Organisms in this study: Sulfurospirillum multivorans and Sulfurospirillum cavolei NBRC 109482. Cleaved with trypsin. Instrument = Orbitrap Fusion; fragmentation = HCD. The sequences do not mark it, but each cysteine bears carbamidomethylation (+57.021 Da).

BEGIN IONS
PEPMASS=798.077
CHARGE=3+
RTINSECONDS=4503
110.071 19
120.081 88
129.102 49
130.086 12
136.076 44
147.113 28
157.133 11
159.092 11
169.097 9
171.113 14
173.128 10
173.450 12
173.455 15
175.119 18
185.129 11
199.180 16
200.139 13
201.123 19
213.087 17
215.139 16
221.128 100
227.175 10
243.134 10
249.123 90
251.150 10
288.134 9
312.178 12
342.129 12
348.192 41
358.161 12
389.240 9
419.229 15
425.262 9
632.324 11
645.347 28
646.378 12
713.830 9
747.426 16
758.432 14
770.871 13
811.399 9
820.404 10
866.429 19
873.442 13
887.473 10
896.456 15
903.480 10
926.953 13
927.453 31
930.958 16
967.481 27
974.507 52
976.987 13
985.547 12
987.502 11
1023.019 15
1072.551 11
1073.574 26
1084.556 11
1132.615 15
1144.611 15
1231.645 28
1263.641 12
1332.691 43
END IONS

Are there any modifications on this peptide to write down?
None to report.

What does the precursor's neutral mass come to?
2391.209 Da. Working: subtract the proton mass 1.00728 from the m/z, then multiply by 3.

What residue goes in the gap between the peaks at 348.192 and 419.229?
The gap comes to 71.037. The residue that fits is alanine (A), residue mass 71.037.

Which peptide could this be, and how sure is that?
TFVALDGENITSAVSEIGYLHR, confident

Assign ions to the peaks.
[(110.07, "imm(H)"), (120.08, "imm(F)"), (136.08, "imm(Y)"), (157.13, "int(AL-CO)"), (171.11, "int(VA)"), (175.12, "y1+"), (185.13, "int(AL)"), (215.14, "int(IT)"), (221.13, "a2+"), (243.13, "int(EI)"), (249.12, "b2+"), (251.15, "int(LH)"), (312.18, "y2+"), (348.19, "b3+"), (419.23, "b4+"), (425.26, "y3+"), (645.35, "y5+"), (758.43, "y6+"), (873.44, "y16++"), (887.47, "y7+"), (930.96, "y17++"), (974.51, "y8+"), (987.50, "y18++"), (1023.02, "y19++"), (1072.55, "y20++"), (1073.57, "y9+"), (1144.61, "y10+"), (1231.65, "y11+"), (1332.69, "y12+")]

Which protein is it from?
NADH-ubiquinone oxidoreductase chain C / NADH-ubiquinone oxidoreductase chain D (nuoCD, A0AA86AK83, Sulfurospirillum multivorans), residues 189 to 210.

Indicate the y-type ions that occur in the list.
y1, y2, y3, y5, y6, y7, y8, y9, y10, y11, y12, y16, y17, y18, y19 and y20.